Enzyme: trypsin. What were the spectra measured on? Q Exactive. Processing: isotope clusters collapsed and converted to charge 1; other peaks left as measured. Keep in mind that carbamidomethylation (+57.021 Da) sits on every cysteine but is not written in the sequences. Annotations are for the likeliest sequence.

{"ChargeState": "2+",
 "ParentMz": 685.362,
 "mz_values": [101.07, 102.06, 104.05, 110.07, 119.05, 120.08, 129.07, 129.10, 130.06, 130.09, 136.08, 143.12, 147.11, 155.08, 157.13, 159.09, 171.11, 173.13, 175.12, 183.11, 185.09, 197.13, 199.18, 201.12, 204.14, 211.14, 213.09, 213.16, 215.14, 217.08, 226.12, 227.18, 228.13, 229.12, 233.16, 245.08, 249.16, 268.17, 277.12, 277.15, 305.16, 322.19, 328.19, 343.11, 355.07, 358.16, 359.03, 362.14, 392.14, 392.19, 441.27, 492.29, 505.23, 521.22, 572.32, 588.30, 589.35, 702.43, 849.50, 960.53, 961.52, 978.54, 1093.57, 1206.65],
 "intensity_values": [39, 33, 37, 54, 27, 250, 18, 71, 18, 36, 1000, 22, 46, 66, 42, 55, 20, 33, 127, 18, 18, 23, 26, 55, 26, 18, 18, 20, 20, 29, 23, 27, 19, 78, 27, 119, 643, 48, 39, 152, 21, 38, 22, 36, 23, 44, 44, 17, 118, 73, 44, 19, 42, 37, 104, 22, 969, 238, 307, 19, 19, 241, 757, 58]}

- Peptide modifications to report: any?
  No, none.

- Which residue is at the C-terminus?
  Arginine, i.e. R.

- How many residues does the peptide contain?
  The peptide has 11 residues.

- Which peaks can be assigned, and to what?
  175.12 y1 +R, 322.19 y2 +F, 492.29 y4 +GI, 589.35 y5 +P, 702.43 y6 +I, 849.50 y7 +F, 978.54 y8 +E, 1093.57 y9 +D, 1206.65 y10 +L, 277.15 b2 +YL, 521.22 b4 +DE, 305.16 y2-NH3, 572.32 y5-NH3, 960.53 y8-H2O, 961.52 y8-NH3, 249.16 a2, 143.12 GI-CO internal, 155.08 PG internal, 171.11 GI internal, 201.12 LD-CO internal, 211.14 IP internal, 217.08 DE-CO internal, 229.12 LD internal, 245.08 DE internal, 268.17 IPG internal, 277.12 EF internal, 358.16 LDE internal, 505.23 LDEF internal, 102.06 imm(E), 120.08 imm(F), 136.08 imm(Y)

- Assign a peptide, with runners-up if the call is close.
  {"YLDEFIPGIFR": 0.99}

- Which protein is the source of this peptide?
  DmX-like protein 2 (dmxl2, U5U756), residues 511 to 521.